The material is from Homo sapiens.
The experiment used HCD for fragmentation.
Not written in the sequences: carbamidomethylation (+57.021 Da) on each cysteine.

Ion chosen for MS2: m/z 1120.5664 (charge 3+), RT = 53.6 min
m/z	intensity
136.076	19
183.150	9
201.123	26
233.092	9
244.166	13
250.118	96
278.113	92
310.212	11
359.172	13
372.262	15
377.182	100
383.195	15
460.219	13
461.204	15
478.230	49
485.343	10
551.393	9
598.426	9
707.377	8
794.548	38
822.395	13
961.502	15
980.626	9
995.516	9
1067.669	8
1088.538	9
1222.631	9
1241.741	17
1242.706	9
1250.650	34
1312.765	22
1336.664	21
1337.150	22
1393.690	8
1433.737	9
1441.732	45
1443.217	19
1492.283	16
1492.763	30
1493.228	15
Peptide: NYVTPIGDGPAVDYENQDVASSSWPVILKPK
Confidence: 0.99
Modified residues: none
Theoretical neutral mass: 3358.6721 Da
Precursor mass error: +1.6 ppm
Explained intensity: 78%
Bonds covered: 15 of 30
Protein match: Signal-transducing adaptor protein 2 (STAP2, Q9UGK3)
Precursor neutral mass: 3358.677 Da
Identified fragments: imm Y at 136.076; VT internal at 201.123; y2 at 244.166; a2 at 250.118; b2 at 278.113; PVI internal at 310.212; b3-18 at 359.172; y3 at 372.262; b3 at 377.182; PIGD internal at 383.195; b4-18 at 460.219; b4-17 at 461.204; b4 at 478.230; y4 at 485.343; PVILK internal at 551.393; y5 at 598.426; y7 at 794.548; y8 at 980.626; y9 at 1067.669; y19^2 at 1088.538; y11 at 1241.741; y23^2 at 1250.650; y12 at 1312.765; y25^2 at 1336.664; y27^2 at 1441.732